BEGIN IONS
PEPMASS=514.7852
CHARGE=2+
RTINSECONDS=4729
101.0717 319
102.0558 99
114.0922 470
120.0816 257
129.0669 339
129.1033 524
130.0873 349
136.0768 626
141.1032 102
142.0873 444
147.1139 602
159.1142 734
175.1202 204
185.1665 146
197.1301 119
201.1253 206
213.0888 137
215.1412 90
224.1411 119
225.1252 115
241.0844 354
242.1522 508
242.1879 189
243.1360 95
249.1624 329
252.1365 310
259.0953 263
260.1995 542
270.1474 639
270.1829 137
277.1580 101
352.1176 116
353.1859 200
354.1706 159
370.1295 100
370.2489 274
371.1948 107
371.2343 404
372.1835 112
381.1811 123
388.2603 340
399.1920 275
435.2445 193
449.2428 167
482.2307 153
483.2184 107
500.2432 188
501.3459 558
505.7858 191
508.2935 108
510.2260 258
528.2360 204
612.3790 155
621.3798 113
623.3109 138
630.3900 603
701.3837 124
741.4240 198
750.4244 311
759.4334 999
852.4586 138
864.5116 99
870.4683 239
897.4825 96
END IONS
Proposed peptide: [Formyl]-LQEEIQLK
Confidence: highly likely
PTMs: formylation on the N-terminus
Molecular formula: C45H77N11O16
Calculated monoisotopic mass: 1027.5550 Da
Share of listed intensity explained: 68%
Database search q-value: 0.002
Observed mass: 1027.556 Da
Ions assigned:
m/z 147.11: y1
m/z 260.20: y2
m/z 388.26: y3
m/z 501.35: y4
m/z 630.39: y5
m/z 759.43: y6
m/z 142.09: b1
m/z 270.15: b2
m/z 399.19: b3
m/z 528.24: b4
m/z 129.10: y1-18
m/z 130.09: y1-17
m/z 242.19: y2-18
m/z 370.25: y3-18
m/z 371.23: y3-17
m/z 612.38: y5-18
m/z 741.42: y6-18
m/z 870.47: y7-17
m/z 435.24: y7-18^2
m/z 252.14: b2-18
m/z 381.18: b3-18
m/z 510.23: b4-18
m/z 623.31: b5-18
m/z 114.09: a1
m/z 242.15: a2
m/z 371.19: a3
m/z 500.24: a4
m/z 505.79: prec-18^2
m/z 215.14: int EI-28
m/z 225.13: int EI-18
m/z 241.08: int EE-18
m/z 243.14: int EI
m/z 259.10: int EE
m/z 354.17: int EEI-18
m/z 372.18: int EEI
m/z 101.07: Imm-Q
m/z 102.06: Imm-E

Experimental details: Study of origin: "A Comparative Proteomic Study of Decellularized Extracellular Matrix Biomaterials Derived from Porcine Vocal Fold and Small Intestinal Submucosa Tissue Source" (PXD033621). The specimen is from Sus scrofa. Sample conditions: material: small intestinal submucosa; treatment: decellularized (commercial). Proteins were subjected to digestion with trypsin. The experiment used Orbitrap Fusion as its mass spectrometer.